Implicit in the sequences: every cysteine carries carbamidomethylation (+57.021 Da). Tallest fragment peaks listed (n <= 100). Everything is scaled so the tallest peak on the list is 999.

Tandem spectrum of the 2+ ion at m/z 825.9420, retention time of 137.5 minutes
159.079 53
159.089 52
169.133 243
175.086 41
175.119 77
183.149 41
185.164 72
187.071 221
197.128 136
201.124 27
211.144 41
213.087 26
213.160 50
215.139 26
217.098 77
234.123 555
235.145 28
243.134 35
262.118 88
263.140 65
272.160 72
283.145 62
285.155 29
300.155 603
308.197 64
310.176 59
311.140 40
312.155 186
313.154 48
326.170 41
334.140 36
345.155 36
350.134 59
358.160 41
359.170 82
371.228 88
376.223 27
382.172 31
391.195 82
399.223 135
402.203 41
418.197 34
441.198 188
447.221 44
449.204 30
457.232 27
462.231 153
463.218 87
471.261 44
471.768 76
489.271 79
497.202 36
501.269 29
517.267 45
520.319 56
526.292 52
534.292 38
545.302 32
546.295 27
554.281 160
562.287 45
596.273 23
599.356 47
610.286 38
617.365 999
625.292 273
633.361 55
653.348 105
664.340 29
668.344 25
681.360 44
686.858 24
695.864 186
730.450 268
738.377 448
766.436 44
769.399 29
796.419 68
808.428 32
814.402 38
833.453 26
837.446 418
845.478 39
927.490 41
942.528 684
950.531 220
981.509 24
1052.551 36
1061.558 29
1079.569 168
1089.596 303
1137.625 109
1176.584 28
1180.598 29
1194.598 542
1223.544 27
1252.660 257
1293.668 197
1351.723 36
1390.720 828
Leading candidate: GELVYFPDIPPIYK (99%)
Modified residues: none; Monoisotopic mass: 1649.8705 Da; Mass error: -0.6 ppm; Bond coverage: 9 of 13; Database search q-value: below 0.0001; Source protein: Uncharacterized lipoprotein aq_1262 (aq_1262, O67301); Organism: Aquifex aeolicus
Assigned peaks:
mz,ion
310.176,y2+ +YK
617.365,y5+ +PPI
730.450,y6+ +I
845.478,y7+ +D
942.528,y8+ +P
471.768,y8++
1089.596,y9+ +F
545.302,y9++
1252.660,y10+ +Y
1351.723,y11+ +V
187.071,b2+ +GE
300.155,b3+ +L
399.223,b4+ +V
562.287,b5+ +Y
159.079,a2+
272.160,a3+
371.228,a4+
534.292,a5+
308.197,int. IPP
326.170,int. PDI
376.223,int. LVY
471.261,int. PPIY
633.361,int. PDIPPI
Probably co-isolated: NFPVDELVLYASER, charge 2, m/z 826.42; its peaks: y1+ 175.119, b2+ 262.118, b3+ 359.170, y3+ 391.195, y4+ 462.231, y5+ 625.292, y6+ 738.377, y7+ 837.446, y8+ 950.531, y9+ 1079.569, y10+ 1194.598, y11+ 1293.668, y12+ 1390.720

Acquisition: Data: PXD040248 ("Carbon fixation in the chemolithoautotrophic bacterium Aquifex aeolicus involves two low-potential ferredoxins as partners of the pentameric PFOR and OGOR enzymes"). The sample was obtained from Aquifex aeolicus. Conditions of this sample: strain: VF5; material: cells; medium: SME mineral medium with thiosulfate under H2/CO2; time: late exponential phase; extract: total protein extract (5% SDS), S-Trap digestion. Enzyme used for proteolysis: trypsin. Instrument = Q Exactive; fragmentation = HCD.